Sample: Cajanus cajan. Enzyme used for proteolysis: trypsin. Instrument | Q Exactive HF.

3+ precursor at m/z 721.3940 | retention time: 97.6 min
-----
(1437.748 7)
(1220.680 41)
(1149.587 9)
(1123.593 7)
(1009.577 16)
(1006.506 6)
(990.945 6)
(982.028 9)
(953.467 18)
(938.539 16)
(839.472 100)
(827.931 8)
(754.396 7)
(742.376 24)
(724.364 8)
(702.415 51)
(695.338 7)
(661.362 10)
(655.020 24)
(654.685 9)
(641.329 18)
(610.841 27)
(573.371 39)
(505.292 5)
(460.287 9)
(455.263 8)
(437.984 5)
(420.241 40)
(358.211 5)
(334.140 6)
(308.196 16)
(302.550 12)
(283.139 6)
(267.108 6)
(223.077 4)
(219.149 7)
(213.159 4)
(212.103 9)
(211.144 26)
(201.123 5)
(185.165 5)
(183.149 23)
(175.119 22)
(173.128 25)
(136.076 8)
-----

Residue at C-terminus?
R = arginine.

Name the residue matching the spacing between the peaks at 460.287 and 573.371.
The observed gap, 113.084, agrees with the residue mass of leucine or isoleucine (L/I), 113.084.

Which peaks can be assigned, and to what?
[(175.119, "y1"), (460.287, "y4"), (573.371, "y5"), (702.415, "y6"), (839.472, "y7"), (420.241, "y7++"), (938.539, "y8"), (1009.577, "y9"), (505.292, "y9++"), (1220.680, "y11"), (610.841, "y11++"), (661.362, "y12++"), (754.396, "y14++"), (827.931, "y15++"), (654.685, "y18+++"), (201.123, "b2"), (173.128, "a2"), (183.149, "int LP-CO"), (211.144, "int LP"), (212.103, "int PN"), (267.108, "int HE"), (283.139, "int PNA"), (308.196, "int LPP"), (334.140, "int FAD"), (358.211, "int PLF"), (455.263, "int PPLF"), (641.329, "int PPLFAD")]

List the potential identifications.
1. SLPPLFADTPNAVHELTIAR (99%)